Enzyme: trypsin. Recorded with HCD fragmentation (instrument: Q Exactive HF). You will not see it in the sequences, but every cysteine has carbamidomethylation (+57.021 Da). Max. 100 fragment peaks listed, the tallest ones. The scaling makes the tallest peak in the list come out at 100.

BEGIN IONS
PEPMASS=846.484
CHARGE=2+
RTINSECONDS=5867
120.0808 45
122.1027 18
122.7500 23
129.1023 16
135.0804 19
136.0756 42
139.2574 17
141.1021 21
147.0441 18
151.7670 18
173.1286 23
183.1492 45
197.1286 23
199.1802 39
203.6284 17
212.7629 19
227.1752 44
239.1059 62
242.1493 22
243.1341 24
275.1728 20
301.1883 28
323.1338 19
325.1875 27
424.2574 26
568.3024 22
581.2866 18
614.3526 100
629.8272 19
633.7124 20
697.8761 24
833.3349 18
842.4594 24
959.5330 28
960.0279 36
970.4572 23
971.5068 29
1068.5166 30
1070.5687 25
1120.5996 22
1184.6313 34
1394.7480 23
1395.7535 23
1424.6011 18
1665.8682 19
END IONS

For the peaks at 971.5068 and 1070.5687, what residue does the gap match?
Gap 99.0619: valine (V), residue mass 99.0684.

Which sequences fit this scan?
* LLAPLNVELDPEIQK	0.99

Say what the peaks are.
129.1023 (y1-H2O), 199.1802 (a2), 227.1752 (b2), 275.1728 (y2), 325.1875 (internal PLN), 424.2574 (internal PLNV), 614.3526 (y5), 697.8761 (y12²⁺), 842.4594 (y7), 971.5068 (y8), 1070.5687 (y9), 1184.6313 (y10), 1394.7480 (y12), 1395.7535 (y12+i)

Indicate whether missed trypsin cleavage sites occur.
None were missed.

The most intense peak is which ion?
The annotation at m/z 614.3526 is y5, which stands for the last 5 residues (PEIQK), charge 1+.